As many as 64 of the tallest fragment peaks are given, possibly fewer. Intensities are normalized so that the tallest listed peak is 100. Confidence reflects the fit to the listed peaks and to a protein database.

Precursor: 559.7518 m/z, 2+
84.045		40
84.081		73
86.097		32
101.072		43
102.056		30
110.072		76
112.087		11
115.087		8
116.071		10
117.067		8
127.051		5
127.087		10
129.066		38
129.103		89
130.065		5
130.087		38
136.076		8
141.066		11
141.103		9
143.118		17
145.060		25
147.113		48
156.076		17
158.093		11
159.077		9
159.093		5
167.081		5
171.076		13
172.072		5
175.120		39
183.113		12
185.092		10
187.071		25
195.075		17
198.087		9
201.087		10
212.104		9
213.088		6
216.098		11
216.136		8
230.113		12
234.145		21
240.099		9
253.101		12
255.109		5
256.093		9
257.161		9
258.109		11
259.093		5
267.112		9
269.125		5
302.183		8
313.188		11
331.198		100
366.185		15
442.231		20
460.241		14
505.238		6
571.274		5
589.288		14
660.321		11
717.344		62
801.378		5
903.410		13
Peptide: AGSGEGAEEPSK (99%)
Elemental formula: C44H71N13O21
Theoretical neutral mass: 1117.4887 Da
Bond coverage: 9 of 11
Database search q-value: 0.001
Measured neutral mass: 1117.489 Da
Annotated peaks: imm E-H2O = 84.045, imm K-NH3 = 84.081, a2 = 101.072, imm E = 102.056, b2 = 129.066, y1-H2O = 129.103, y1-NH3 = 130.087, y1 = 147.113, b3-H2O = 198.087, b3 = 216.098, y2-H2O = 216.136, y2 = 234.145, internal EGA-H2O = 240.099, b4-H2O = 255.109, internal EGA = 258.109, y3-H2O = 313.188, y3 = 331.198, y4-H2O = 442.231, y4 = 460.241, y5-H2O = 571.274, y5 = 589.288, y6 = 660.321, y7 = 717.344, y9 = 903.410

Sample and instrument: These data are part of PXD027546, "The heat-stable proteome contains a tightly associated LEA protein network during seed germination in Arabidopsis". The sample is from Arabidopsis thaliana. Recorded for this sample: strain: Col-0; genotype: wild type; extract: heat-stable protein fraction. enzyme=trypsin. Instrument: Q Exactive HF; fragmentation: HCD.